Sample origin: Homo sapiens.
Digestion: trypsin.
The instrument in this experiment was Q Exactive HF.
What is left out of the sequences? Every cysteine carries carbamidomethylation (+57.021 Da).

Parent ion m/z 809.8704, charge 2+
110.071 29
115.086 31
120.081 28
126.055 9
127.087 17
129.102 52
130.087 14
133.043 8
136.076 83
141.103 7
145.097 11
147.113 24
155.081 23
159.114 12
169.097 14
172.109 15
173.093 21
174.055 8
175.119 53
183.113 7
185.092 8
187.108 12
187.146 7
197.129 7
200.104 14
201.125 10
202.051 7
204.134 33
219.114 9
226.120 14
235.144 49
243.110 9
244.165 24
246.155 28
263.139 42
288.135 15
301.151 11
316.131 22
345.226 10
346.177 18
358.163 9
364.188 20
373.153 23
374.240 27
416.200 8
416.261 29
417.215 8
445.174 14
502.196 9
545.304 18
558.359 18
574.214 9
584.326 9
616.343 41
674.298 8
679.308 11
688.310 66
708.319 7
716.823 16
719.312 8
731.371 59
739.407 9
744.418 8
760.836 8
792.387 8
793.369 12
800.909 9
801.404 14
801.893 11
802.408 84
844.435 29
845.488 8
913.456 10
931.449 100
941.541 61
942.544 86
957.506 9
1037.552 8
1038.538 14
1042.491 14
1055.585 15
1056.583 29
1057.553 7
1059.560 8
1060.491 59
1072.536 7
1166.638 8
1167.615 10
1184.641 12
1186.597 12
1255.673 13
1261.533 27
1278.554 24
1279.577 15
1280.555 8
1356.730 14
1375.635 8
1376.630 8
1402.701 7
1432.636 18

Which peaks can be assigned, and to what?
175.119 (y1), 246.155 (y2), 345.226 (y3), 416.261 (y4), 545.304 (y5), 616.343 (y6), 731.371 (y7), 802.408 (y8), 931.449 (y9), 1060.491 (y10), 1278.554 (y11), 688.310 (y12++), 1432.636 (y13), 716.823 (y13++), 187.108 (b2), 1042.491 (y10-H2O), 1261.533 (y11-NH3), 679.308 (y12-H2O++), 169.097 (b2-H2O), 226.120 (b3-H2O), 159.114 (a2), 373.153 (GPW(+31.99) internal), 445.174 (PW(+31.99)E internal), 502.196 (GPW(+31.99)E internal), 574.214 (PW(+31.99)EE internal)

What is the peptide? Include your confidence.
VSGPW(+31.99)EEADAEAVAR
Probability: 90%